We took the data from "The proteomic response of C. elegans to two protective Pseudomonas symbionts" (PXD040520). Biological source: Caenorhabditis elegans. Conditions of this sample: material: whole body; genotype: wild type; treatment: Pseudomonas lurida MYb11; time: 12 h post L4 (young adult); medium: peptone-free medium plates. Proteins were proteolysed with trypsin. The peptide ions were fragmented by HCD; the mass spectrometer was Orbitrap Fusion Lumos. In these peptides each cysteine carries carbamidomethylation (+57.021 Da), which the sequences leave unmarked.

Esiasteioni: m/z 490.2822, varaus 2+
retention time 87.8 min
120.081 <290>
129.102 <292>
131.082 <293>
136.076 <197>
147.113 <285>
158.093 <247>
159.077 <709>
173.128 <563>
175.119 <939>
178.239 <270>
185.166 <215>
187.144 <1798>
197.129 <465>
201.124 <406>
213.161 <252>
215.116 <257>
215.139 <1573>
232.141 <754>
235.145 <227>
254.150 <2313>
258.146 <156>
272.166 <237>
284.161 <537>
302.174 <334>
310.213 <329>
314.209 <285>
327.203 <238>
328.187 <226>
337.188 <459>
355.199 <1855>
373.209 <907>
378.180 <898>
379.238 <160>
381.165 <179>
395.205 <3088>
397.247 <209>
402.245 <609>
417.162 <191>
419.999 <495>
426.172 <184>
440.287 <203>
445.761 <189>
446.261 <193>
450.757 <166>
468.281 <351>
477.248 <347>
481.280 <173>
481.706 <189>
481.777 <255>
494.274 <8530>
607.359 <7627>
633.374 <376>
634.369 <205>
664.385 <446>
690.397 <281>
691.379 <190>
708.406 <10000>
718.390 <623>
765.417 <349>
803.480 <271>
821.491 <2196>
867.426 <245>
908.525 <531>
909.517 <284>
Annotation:
y1 +R: 175.12
y2 +G: 232.14
y3 +Y: 395.21
y4 +V: 494.27
y5 +I: 607.36
y6 +T: 708.41
y7 +L: 821.49
y8 +S: 908.53
b2 +AS: 159.08
b4 +LT: 373.21
y1-17: 158.09
y2-17: 215.12
y3-17: 378.18
y4-17: 477.25
y6-18: 690.40
y6-17: 691.38
y7-18: 803.48
y7-18(2+): 402.25
y8-18(2+): 445.76
b3-18: 254.15
b4-18: 355.20
b5-18: 468.28
a2: 131.08
prec-18(2+): 481.28
int(SL-28): 173.13
int(IV-28): 185.17
int(LT-28): 187.14
int(LT-18): 197.13
int(SL): 201.12
int(IV): 213.16
int(LT): 215.14
int(SLT-18): 284.16
int(SLT): 302.17
int(TIV): 314.21
Imm-Y: 136.08
y8-18(2+)+i: 446.26
Best candidate: ASLTIVYGR - secure, 99%
Monoisotopic mass: 978.5498 Da | Precursor mass error: +0.0 ppm | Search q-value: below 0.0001 | Protein's organism: Caenorhabditis elegans | Order not fixed by the main ion series: none